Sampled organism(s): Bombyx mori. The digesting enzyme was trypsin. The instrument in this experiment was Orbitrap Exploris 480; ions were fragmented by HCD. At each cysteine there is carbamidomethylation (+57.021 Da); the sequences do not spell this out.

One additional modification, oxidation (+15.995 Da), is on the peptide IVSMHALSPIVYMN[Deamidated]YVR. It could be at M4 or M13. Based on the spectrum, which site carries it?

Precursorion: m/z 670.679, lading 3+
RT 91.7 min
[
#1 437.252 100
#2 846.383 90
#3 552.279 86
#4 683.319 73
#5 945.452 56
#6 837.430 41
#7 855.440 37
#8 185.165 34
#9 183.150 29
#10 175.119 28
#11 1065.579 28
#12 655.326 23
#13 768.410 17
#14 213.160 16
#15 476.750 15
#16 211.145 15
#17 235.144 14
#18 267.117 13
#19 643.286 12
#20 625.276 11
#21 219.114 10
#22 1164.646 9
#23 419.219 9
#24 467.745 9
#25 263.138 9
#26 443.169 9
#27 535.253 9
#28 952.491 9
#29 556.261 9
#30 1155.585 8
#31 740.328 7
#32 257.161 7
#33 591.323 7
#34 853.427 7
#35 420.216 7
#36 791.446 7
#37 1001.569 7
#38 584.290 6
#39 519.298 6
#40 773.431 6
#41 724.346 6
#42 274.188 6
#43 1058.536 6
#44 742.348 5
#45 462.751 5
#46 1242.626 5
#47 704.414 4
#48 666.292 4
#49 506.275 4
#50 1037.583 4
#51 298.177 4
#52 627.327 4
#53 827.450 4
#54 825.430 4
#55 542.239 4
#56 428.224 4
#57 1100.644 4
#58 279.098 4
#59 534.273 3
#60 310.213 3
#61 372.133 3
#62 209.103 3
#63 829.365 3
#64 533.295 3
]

The site turns out to be M4: IVSM[Oxidation]HALSPIVYMN[Deamidated]YVR. Ion evidence (y5 at 683.319, y6 at 846.383 and y7 at 945.452) fits M4, not M13.

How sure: very likely
Could also be: IVSMH[Oxidation]ALSPIVYMN[Deamidated]YVR - long shot
Annotation, taking the likeliest candidate:
y1 175.119
y2 274.188
y3 437.252
y4 552.279
y5 683.319
y6 846.383
y7 945.452
y8 1058.536
y9 1155.585
y10 1242.626
b2 213.160
b5 584.290
b6 655.326
b7 768.410
b8 855.440
b8^2 428.224
b9 952.491
b9^2 476.750
b10 1065.579
b10^2 533.295
b11 1164.646
y2-NH3 257.161
y4-NH3 535.253
y5-NH3 666.292
b6-CH4SO 591.323
b7-CH4SO 704.414
b8-CH4SO 791.446
b8-H2O 837.430
b8-H2O^2 419.219
b9-H2O^2 467.745
b11-CH4SO 1100.644
a2 185.165
a6 627.327
a8 827.450
a10 1037.583
internal PI-CO 183.150
internal HA 209.103
internal PI 211.145
internal VY-CO 235.144
internal VY 263.138
internal N[Deamidated]Y 279.098
internal LSP 298.177
internal PIV 310.213
internal SM[Oxidation]H 372.133
internal SM[Oxidation]HA 443.169